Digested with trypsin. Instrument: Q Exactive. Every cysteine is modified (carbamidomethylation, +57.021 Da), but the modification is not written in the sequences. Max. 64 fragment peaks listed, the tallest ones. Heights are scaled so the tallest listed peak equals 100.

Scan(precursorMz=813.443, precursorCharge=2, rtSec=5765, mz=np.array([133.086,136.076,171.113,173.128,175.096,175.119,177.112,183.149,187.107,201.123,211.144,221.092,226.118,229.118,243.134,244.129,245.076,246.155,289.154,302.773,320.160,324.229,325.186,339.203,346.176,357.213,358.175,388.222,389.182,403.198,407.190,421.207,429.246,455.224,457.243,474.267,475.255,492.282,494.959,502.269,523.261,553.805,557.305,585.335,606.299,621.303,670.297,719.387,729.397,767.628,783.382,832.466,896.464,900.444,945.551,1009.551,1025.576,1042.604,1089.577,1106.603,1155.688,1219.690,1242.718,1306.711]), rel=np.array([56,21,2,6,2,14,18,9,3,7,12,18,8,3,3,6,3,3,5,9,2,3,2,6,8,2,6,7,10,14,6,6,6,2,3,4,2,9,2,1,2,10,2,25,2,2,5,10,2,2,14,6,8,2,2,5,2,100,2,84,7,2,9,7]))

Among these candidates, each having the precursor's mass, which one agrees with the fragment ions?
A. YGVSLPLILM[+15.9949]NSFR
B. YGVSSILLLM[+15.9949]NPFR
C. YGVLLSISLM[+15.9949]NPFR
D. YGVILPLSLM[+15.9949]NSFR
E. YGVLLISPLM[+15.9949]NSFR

A. Matches (b and y ions) = 13 for A, 6 for B, 4 for C, 7 for D and 7 for E.

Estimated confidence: high
Peak assignments: y9-CH4SO (1042.60), y9 (1106.60), Y immonium (136.08), b2 (221.09), y1 (175.12), y6 (783.38), b4-H2O (389.18), y9++ (553.81), y6-CH4SO (719.39), y11-CH4SO (1242.72), y7 (896.46), int GVS-H2O (226.12), y11 (1306.71), y10-CH4SO (1155.69), y7-CH4SO (832.47), b4 (407.19), int GVS (244.13), y5 (670.30), y8 (1009.55), int LPL (324.23), y10 (1219.69), y8-CH4SO (945.55), b3 (320.16), y4 (523.26), y9-NH3 (1089.58), y5-CH4SO (606.30), int GVSL (357.21), b5-H2O (502.27)